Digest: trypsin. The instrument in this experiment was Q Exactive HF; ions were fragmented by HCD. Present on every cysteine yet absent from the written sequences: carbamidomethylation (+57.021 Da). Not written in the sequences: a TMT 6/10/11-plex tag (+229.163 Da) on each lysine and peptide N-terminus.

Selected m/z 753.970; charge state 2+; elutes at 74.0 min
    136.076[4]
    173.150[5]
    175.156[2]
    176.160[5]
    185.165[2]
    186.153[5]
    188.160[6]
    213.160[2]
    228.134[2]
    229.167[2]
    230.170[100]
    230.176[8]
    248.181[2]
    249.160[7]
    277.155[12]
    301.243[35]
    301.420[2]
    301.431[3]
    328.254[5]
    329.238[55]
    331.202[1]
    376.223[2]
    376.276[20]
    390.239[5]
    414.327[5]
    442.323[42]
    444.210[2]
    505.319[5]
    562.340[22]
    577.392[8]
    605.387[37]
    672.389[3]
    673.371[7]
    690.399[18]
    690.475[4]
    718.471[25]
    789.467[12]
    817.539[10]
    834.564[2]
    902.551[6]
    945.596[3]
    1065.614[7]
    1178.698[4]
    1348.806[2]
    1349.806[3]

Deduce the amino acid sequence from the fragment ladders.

A precursor at m/z 753.970 with charge 2+ means a neutral mass of 1505.925 Da.

Reading from the C-terminal end, the y series starts at water plus a proton (19.018):
y1 376.276: +357.258 = K(+229.16)
y2 505.319: +129.043 = E
y3 562.340: +57.021 = G
y4 690.399: +128.059 = Q
y5 789.467: +99.068 = V
y6 902.551: +113.084 = L/I
y7 1065.614: +163.063 = Y
y8 1178.698: +113.084 = L/I
Remaining mass between the last y ion and MH+: 328.23 = V with the terminal +229.16

b ladder (N-terminus first), start = proton (1.007):
b1 329.238: +328.231 = V with the terminal +229.16
b2 442.323: +113.085 = L/I
b3 605.387: +163.064 = Y
b4 718.471: +113.084 = L/I
b5 817.539: +99.068 = V
b6 945.596: +128.057 = Q
Whole peptide (MH+, less water) minus the last b ion: 543.33 = a gap (could be K(+229.16) + W, in either order)

The matched peptide is VLYLVQGEK, calculated mass 1505.922 Da. Caveat: nothing in these steps tells L from I.

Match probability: 0.99
Annotation:
  136.076 immonium Y
  185.165 int. LV-CO
  213.160 int. LV
  228.134 int. VQ
  230.170 intact tag
  249.160 int. LY-CO
  277.155 int. LY
  301.243 a1
  329.238 b1
  376.223 int. YLV
  376.276 y1
  390.239 int. LYL
  414.327 a2
  442.323 b2
  505.319 y2
  562.340 y3
  577.392 a3
  605.387 b3
  672.389 y4-H2O
  673.371 y4-NH3
  690.399 y4
  690.475 a4
  718.471 b4
  789.467 y5
  817.539 b5
  902.551 y6
  945.596 b6
  1065.614 y7
  1178.698 y8